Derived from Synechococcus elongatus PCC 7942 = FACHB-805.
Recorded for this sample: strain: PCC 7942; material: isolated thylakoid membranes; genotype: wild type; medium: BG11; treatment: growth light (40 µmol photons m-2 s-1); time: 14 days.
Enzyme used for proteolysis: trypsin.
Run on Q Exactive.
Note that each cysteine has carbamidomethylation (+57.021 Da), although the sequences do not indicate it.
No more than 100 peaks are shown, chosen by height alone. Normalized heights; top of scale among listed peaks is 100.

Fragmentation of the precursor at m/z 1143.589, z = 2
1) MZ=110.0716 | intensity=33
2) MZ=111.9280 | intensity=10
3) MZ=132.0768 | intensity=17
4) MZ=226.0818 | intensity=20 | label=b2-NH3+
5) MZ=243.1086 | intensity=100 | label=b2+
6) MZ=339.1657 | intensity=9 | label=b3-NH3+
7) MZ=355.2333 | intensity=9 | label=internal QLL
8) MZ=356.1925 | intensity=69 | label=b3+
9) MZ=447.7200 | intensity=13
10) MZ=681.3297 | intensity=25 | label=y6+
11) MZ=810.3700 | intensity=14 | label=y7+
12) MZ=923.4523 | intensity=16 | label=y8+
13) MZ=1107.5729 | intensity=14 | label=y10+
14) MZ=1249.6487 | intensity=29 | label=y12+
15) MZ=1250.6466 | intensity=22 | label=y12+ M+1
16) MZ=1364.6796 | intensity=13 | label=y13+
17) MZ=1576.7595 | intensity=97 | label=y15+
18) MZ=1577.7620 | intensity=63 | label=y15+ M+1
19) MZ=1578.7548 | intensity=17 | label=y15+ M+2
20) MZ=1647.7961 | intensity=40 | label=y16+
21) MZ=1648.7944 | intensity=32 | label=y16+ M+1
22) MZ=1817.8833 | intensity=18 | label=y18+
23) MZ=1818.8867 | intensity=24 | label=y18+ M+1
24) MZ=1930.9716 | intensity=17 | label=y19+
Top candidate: NQLLGLAPDDAAALLEASGYQR
ID confidence: 99%
Lower-ranked matches: none in contention
Calculated monoisotopic mass: 2285.1652 Da | Explained intensity: 90% | Bonds covered: 11 of 21 | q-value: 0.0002 | Precursor neutral mass: 2285.163 Da